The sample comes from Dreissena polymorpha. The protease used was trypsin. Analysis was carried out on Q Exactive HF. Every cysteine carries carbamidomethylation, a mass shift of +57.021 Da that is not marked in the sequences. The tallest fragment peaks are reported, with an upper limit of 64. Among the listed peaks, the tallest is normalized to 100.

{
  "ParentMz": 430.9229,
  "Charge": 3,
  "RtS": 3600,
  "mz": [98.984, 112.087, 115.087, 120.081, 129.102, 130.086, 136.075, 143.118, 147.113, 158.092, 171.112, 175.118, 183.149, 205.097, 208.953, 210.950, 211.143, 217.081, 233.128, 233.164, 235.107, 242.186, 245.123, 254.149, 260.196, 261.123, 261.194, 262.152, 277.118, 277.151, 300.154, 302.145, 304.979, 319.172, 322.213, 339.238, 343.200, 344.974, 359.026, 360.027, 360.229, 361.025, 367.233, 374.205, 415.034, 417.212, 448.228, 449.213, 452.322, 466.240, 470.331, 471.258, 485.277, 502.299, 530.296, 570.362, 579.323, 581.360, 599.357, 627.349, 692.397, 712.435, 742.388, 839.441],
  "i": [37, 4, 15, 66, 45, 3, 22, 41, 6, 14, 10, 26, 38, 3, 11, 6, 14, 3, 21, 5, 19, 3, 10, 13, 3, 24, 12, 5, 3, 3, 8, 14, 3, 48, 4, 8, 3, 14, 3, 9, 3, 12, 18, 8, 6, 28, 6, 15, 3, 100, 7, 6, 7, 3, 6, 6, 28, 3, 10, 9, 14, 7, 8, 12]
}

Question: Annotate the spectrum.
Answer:
- R-NH3 immonium, 112.087
- F immonium, 120.081
- Y immonium, 136.075
- y1-NH3, 158.092
- y1, 175.118
- int(PI-CO), 183.149
- int(FG), 205.097
- int(PI), 211.143
- int(PY-CO), 233.128
- b2, 242.186
- y2-NH3, 245.123
- int(PY), 261.123
- y2, 262.152
- y3-NH3, 302.145
- y3, 319.172
- b3-NH3, 322.213
- b3, 339.238
- int(IPY), 374.205
- y4-H2O, 448.228
- y4-NH3, 449.213
- b4, 452.322
- y4, 466.240
- int(PIPY), 471.258
- y5, 579.323
- b6, 712.435
- y6, 742.388
- y7, 839.441

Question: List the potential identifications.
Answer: IKPIPYIFGSR - confident